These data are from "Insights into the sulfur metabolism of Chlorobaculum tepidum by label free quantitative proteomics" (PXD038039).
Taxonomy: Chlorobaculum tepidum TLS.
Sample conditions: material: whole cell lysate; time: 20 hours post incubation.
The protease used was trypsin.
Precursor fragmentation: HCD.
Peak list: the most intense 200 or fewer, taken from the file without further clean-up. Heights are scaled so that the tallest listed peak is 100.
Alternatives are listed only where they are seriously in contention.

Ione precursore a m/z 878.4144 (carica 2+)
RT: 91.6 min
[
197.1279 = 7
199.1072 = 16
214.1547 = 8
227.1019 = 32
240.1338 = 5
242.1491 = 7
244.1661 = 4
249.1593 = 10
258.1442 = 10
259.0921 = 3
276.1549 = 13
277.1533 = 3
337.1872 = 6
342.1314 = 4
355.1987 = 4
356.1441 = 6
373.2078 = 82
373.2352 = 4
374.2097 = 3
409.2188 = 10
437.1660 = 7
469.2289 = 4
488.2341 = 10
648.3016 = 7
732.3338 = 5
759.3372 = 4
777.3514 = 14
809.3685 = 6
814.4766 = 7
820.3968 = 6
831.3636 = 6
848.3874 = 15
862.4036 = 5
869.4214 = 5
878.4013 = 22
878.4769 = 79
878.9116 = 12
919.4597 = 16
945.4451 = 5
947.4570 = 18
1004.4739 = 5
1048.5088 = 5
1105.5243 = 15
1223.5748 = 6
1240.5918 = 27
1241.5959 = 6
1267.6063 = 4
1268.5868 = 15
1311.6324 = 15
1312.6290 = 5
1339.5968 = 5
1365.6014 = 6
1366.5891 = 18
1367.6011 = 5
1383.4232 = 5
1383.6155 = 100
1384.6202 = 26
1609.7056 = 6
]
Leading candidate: RQSFEEAVTGYDPEK
Probability: 99%
Molecular formula: C76H114N20O28
Theoretical neutral mass: 1754.8111 Da
Error: +1.8 ppm
Bonds covered: 9 of 14
Species: Chlorobaculum tepidum
Observed mass: 1754.814 Da
Residues the ladder does not order: R1-E6
What each peak is: 1383.6155 is b12, 373.2078 is y3, 227.1019 is int(PE), 1240.5918 is a11, 1384.6202 is b12 isotope, 947.4570 is b8, 1366.5891 is b12-NH3, 199.1072 is int(PE-CO), 919.4597 is a8, 1268.5868 is b11, 848.3874 is b7, 1105.5243 is b10, 777.3514 is b6, 276.1549 is y2, 258.1442 is y2-H2O, 488.2341 is y4, 437.1660 is int(TGYD), 1241.5959 is a11 isotope, 809.3685 is y7, 820.3968 is a7, 1609.7056 is b14, 831.3636 is b7-NH3, 1365.6014 is b12-H2O, 1367.6011 is b12-NH3 isotope, 1048.5088 is b9, 759.3372 is b6-H2O, 342.1314 is int(DPE), 355.1987 is y3-H2O, 259.0921 is int(EE), 374.2097 is y3 isotope